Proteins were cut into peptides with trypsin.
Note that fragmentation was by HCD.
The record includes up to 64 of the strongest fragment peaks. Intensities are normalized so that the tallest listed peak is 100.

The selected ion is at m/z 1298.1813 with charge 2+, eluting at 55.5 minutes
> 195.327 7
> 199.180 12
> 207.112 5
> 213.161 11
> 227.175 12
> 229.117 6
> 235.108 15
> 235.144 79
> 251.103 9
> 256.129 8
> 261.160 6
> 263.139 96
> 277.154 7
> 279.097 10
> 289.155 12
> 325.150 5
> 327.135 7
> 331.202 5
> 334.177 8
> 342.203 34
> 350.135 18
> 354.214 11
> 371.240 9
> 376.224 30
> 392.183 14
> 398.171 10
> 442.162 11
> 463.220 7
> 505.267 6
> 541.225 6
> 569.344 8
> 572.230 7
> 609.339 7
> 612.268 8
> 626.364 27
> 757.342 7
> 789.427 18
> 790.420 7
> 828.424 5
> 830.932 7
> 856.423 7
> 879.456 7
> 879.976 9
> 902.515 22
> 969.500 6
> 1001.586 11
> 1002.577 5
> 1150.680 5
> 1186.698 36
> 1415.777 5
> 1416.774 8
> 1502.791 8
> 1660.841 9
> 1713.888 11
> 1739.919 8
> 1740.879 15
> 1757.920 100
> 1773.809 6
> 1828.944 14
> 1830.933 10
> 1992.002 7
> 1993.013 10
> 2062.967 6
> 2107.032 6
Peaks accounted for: y3 +PVR 371.240, y5 +PT 569.344, y6 +G 626.364, y7 +Y 789.427, y8 +L 902.515, y9 +V 1001.586, y10 +K[Carbamidomethyl] 1186.698, y12 +ND 1415.777, y13 +S 1502.791, y15 +GT 1660.841, y15²⁺ 830.932, y16 +P 1757.920, y16²⁺ 879.456, y17 +A 1828.944, y18 +Y 1992.002, y19 +D 2107.032, b2 +YV 263.139, b3 +L 376.224, y3-NH3 354.214, y6-NH3 609.339, y16-H2O 1739.919, y16-NH3 1740.879, a2 235.144, int LL-CO 199.180, int YA-CO 207.112, int VL 213.161, int LL 227.175, int LD 229.117, int YA 235.108, int DY-CO 251.103, int PGT 256.129, int LY 277.154, int DY 279.097, int LYG 334.177, int LLD 342.203, int DYA 350.135, int LDY 392.183, int LDYA 463.220, int LLDY 505.267, int PGTSND 572.230, y12 iso1 1416.774, y18 iso1 1993.013
Possible peptides: {"YVLLDYAPGTSNDK[Carbamidomethyl]VLYGPTPVR": 0.90}
PTMs: carbamidomethylation on K14; Elemental formula: C119H183N29O36; Theoretical neutral mass: 2594.3381 Da; Share of listed intensity explained: 82%; Cleavages seen: 16 of 22; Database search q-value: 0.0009; Order taken from the database: Y1-V2, G9-T10, N12-D13, P19-T20, P21-R23